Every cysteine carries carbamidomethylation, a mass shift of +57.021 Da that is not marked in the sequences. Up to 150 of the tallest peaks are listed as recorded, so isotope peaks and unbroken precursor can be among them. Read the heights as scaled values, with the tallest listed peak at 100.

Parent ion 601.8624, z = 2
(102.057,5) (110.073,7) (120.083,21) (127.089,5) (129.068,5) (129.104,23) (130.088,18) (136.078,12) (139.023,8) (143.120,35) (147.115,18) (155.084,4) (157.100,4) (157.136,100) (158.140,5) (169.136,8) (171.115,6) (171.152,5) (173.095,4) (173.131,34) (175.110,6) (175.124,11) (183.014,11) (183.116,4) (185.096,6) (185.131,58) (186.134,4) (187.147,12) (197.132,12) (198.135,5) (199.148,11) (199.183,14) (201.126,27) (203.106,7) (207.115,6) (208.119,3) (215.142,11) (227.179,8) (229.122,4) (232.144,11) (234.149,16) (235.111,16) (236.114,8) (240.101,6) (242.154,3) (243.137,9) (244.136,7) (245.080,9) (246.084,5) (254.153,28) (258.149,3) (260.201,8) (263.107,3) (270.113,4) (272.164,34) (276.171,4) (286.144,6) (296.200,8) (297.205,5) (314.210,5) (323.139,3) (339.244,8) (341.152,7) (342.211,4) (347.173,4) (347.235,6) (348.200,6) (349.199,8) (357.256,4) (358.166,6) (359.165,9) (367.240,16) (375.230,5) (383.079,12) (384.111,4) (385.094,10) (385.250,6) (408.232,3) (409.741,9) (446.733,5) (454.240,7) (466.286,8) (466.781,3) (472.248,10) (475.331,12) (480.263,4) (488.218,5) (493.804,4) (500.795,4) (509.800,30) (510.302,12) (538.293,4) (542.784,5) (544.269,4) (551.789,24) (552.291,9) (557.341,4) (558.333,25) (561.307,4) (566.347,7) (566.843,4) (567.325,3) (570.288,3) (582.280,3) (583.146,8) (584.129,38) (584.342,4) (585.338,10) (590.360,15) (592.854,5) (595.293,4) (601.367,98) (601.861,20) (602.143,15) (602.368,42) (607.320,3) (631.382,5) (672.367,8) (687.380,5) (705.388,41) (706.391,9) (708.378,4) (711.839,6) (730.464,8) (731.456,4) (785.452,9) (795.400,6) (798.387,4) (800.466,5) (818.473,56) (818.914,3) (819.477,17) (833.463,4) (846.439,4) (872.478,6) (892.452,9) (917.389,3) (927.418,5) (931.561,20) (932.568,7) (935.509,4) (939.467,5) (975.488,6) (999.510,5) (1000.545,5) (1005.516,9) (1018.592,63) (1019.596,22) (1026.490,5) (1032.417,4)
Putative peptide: ALSLLDDKLSK (firm)
Chemical formula: C53H95N13O18; Precursor mass error: +15.3 ppm; From protein: Quaternary amine transport ATP-binding protein (opuAA, A0A1D2KA31); Protein positions: 20-30; Protein's organism: Brochothrix thermosphacta; Order taken from the database: none
Identified fragments:
129.104	y1-H2O
130.088	y1-NH3
147.115	y1
157.136	a2
158.140	a2 M+1
173.131	internal LS-CO
183.116	internal LS-H2O
185.131	b2
186.134	b2 M+1
199.183	internal LL-CO
201.126	internal LS
227.179	internal LL
229.122	internal LD
234.149	y2
254.153	b3-H2O
272.164	b3
296.200	internal LSL-H2O
314.210	internal LSL
347.235	y3
357.256	a4
367.240	b4-H2O
385.250	b4
409.741	y7 2+
466.286	y8 2+
472.248	internal LDDK
475.331	y4
500.795	y9-H2O 2+
509.800	y9 2+
510.302	y9 2+ M+1
557.341	y10-H2O 2+
566.347	y10 2+
566.843	y10 2+ M+1
590.360	y5
592.854	parent-H2O 2+
601.861	parent 2+
687.380	y6-H2O
705.388	y6
706.391	y6 M+1
800.466	y7-H2O
818.473	y7
819.477	y7 M+1
931.561	y8
932.568	y8 M+1
1018.592	y9
1019.596	y9 M+1

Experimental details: Experimental condition: material: bacterial cells; medium: meat simulation medium; time: exponential growth phase. Cleaved with trypsin. The instrument was Q Exactive HF-X, and the fragmentation method was HCD.